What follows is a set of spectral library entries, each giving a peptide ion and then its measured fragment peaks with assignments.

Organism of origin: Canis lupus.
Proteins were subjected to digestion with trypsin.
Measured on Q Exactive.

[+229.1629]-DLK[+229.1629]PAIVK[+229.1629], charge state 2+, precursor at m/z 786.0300
101.0706 1
110.0712 8
120.0804 2
136.0758 2
155.1257 4
156.1233 6
157.1047 2
157.1331 8
158.1301 3
169.0970 2 internal PA
173.1497 6
175.1196 5
175.1561 6
186.1528 3
188.1594 6
226.1188 2
229.1684 3
230.1704 100 whole tag
248.1809 10
273.2136 4
282.1828 3 internal PAI
313.2435 5
330.2734 3
331.2573 1
345.1975 21 b1
359.2538 2 y1-NH3
365.2418 2
375.2770 1
376.2759 37 y1
386.2603 8
393.2346 4
430.2887 6 a2
454.3270 2
458.2817 10 b2
471.3503 10 internal LK[+229.1629]
473.3324 2
474.3478 2
475.3473 16 y2
492.3177 5 b5²⁺
524.2797 3
530.3555 2
534.8693 2
548.8583 4 b6²⁺
549.3685 2
557.3931 7 y6²⁺
560.3636 1
584.3998 1
586.3754 1
588.4283 7 y3
589.4409 2
598.3959 6 b7²⁺
600.3984 2
613.4444 3
613.9338 54 y7²⁺
639.4511 3
656.3068 4
658.4213 4
660.4343 3
661.4246 2
662.9440 2
671.4556 2
684.3057 4
707.4794 3
707.9684 9
735.3942 3
738.5154 2
750.9944 2
752.5374 2
755.5215 3
756.5195 63 y5
758.5377 2
777.0300 6 parent-H2O²⁺
777.5431 2
814.5397 4
815.5397 43 b3
849.4996 2
851.5861 1
912.6049 2
939.6080 1
941.5999 2
955.6588 3
957.6700 2
983.6285 8 b5
984.6503 3
1039.6780 2
1068.7238 5 a6
1070.7352 5
1072.7690 2
1096.7111 11 b6
1113.7800 5 y6
1114.8090 2
1195.7799 9 b7
1226.8705 6 y7
1227.8925 3
1341.8867 6
1396.9362 2
1398.9435 2
1412.9371 8
1413.9332 30
1414.9310 39
Probability: 0.99